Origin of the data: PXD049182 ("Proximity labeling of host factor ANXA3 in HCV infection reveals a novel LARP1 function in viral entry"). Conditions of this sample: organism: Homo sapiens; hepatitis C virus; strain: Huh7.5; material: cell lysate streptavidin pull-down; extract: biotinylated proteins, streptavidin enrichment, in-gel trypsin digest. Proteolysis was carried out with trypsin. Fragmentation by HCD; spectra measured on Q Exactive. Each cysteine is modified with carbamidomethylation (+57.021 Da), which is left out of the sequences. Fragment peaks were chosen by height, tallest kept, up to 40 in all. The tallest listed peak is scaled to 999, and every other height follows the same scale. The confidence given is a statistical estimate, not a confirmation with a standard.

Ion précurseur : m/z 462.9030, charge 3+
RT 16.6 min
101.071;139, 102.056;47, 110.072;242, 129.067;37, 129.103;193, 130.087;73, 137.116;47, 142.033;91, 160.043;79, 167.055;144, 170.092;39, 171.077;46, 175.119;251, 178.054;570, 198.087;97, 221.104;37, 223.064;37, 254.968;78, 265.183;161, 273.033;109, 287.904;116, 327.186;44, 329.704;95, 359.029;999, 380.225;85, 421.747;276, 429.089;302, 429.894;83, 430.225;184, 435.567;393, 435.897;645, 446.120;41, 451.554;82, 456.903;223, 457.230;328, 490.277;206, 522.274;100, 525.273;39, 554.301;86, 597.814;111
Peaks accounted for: 175.119 = y1; 265.183 = y4 2+; 329.704 = y5 2+; 380.225 = y6 2+; 522.274 = y8 2+; 490.277 = y8-CH4SO 2+; 198.087 = b2-H2O; 101.071 = a1; 456.903 = precursor-H2O 3+; 457.230 = precursor-NH3 3+; 102.056 = immonium E; 110.072 = immonium H
ID: QSQHM(ox)TEVVRR
Posterior probability: 99%
Molecular formula: C55H95N21O19S
Calculated monoisotopic mass: 1385.6834 Da
Explained intensity: 28%
Bond coverage: 5 of 10
Protein match: Cellular tumor antigen p53 (TP53, P04637)
Position in protein: 165-175
Measured neutral mass: 1385.687 Da
Residues whose order the peaks leave open: Q1-Q3, H4-M5, V8-R10